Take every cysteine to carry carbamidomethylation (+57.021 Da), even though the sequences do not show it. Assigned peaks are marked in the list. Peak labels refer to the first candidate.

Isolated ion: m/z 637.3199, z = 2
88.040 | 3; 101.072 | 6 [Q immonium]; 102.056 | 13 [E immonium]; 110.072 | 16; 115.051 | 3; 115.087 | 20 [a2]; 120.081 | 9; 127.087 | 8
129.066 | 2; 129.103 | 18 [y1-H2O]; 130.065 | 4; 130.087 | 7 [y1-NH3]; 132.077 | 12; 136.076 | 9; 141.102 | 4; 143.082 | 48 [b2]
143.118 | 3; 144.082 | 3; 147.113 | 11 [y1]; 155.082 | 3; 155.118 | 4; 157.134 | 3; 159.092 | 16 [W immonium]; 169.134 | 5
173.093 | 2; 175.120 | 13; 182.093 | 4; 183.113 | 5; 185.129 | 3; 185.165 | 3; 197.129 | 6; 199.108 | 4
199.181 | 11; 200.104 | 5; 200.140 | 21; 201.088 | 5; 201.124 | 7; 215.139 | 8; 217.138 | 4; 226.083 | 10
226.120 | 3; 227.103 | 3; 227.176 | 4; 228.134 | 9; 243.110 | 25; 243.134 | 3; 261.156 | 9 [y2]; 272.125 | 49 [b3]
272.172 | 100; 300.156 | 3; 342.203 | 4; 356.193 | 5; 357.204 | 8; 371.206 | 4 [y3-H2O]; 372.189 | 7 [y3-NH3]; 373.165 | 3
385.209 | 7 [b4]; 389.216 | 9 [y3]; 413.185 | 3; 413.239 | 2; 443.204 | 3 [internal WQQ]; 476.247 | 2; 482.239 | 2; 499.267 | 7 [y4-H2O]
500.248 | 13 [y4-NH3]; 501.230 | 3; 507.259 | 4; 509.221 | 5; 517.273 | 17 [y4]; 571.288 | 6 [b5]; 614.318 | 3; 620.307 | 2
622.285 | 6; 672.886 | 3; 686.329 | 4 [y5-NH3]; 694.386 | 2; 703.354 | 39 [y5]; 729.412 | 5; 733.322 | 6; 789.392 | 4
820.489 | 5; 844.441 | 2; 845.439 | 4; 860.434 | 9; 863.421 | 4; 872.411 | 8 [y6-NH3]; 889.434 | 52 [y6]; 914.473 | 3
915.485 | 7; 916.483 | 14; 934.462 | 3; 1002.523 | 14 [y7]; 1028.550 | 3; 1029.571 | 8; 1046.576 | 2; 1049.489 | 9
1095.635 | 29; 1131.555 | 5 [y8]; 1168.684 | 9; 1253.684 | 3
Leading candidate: AAEIWWQQNK (secure)
Modified residues: none; Elemental formula: C59H84N16O16; Theoretical neutral mass: 1272.6251 Da; Error: +0.1 ppm; Intensity explained: 42%; Bond coverage: 8 of 9; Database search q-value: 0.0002; Observed mass: 1272.625 Da; Order taken from the database: none

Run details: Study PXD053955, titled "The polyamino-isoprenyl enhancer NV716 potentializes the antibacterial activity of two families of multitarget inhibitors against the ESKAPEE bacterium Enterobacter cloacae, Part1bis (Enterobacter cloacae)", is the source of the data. The origin of the sample is Enterobacter cloacae. Conditions of this sample: strain: ATCC 23355; material: cell lysate; extract: streptavidin enrichment of click-labelled proteins. Digested with trypsin. Spectrometer: Q Exactive Plus. Peaks come from MaxQuant's processed lists, in which most multiply charged fragments are given as 1+.